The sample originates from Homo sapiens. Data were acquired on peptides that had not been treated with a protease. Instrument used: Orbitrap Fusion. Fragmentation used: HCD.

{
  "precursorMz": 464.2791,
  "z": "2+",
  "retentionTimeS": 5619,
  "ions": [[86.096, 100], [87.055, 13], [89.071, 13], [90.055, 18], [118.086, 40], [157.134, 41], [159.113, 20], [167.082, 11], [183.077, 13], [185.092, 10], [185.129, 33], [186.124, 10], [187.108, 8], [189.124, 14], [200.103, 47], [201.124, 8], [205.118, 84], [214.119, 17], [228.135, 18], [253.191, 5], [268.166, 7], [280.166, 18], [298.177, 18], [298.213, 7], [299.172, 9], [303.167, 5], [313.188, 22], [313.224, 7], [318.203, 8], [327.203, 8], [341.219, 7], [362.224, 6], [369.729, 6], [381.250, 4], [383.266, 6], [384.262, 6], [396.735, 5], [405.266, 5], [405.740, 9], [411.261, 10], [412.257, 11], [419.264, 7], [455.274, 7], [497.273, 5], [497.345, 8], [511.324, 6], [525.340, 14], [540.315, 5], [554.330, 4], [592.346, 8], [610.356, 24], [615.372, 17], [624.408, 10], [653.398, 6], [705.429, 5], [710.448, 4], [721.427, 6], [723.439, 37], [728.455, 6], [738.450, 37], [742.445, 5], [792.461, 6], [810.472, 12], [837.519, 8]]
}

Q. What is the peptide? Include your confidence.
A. AQLPSLLSV
How sure: very high

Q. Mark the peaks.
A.
mz,ion
86.096,imm. L/I
118.086,y1
167.082,PS-H2O internal
183.077,b2-NH3
185.092,PS internal
187.108,y2-H2O
200.103,b2
201.124,SL internal
205.118,y2
280.166,LPS-H2O internal
298.177,LPS internal
313.188,b3
318.203,y3
411.261,LPSL internal
455.274,p-H2O^2
497.273,b5
592.346,b6-H2O
610.356,b6
615.372,y6
705.429,b7-H2O
710.448,y7-H2O
723.439,b7
728.455,y7
792.461,b8-H2O
810.472,b8

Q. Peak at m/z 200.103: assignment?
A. m/z 200.103 is labelled b2, which refers to the first 2 residues (AQ), charge 1+.

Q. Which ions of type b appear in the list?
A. b2, b3, b5, b6, b7 and b8.

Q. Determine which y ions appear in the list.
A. y1, y2, y3, y6 and y7.

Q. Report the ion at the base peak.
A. Ion imm. L/I is the peak at m/z 86.096: the immonium ion of leucine or isoleucine.